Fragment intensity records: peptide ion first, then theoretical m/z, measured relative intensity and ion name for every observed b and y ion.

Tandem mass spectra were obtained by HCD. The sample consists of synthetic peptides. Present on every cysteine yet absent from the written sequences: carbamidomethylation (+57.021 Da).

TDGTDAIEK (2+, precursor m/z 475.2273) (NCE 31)
-----
[147.11, 18] [y1]
[217.08, 53] [b2]
[274.10, 12] [b3]
[276.16, 30] [y2]
[389.24, 14] [y3]
[460.28, 19] [y4]
[575.30, 23] [y5]
[676.35, 16] [y6]
[733.37, 100] [y7]
[848.40, 42] [y8]
-----

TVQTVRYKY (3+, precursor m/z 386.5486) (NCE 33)
-----
[182.08, 57] [y1]
[201.12, 21] [b2]
[310.18, 16] [y2]
[329.18, 3] [b3]
[415.23, 11] [y6 2+]
[473.24, 5] [y3]
[479.26, 11] [y7 2+]
[528.80, 3] [y8 2+]
[629.34, 29] [y4]
[728.41, 61] [y5]
[829.46, 100] [y6]
[957.52, 14] [y7]
-----

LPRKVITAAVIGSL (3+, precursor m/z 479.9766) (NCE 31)
-----
[132.10, 90] [y1]
[211.14, 5] [b2]
[219.13, 41] [y2]
[276.16, 7] [y3]
[297.71, 3] [b5 2+]
[354.25, 5] [b6 2+]
[367.25, 3] [b3]
[389.24, 2] [y4]
[404.77, 3] [b7 2+]
[440.29, 10] [b8 2+]
[475.81, 74] [b9 2+]
[525.35, 100] [b10 2+]
[581.89, 13] [b11 2+]
[594.41, 11] [b5]
[610.40, 7] [b12 2+]
[653.91, 7] [b13 2+]
[707.49, 8] [b6]
[879.58, 3] [b8]
[950.61, 11] [b9]
[1049.68, 12] [b10]
-----

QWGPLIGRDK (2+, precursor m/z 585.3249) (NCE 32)
-----
[147.11, 64] [y1]
[315.15, 12] [b2]
[399.75, 21] [y7 2+]
[428.26, 24] [y8 2+]
[454.76, 6] [b8 2+]
[475.26, 66] [y4]
[512.27, 32] [b9 2+]
[588.35, 34] [y5]
[701.43, 14] [y6]
[798.48, 34] [y7]
[855.50, 100] [y8]
[1041.58, 9] [y9]
-----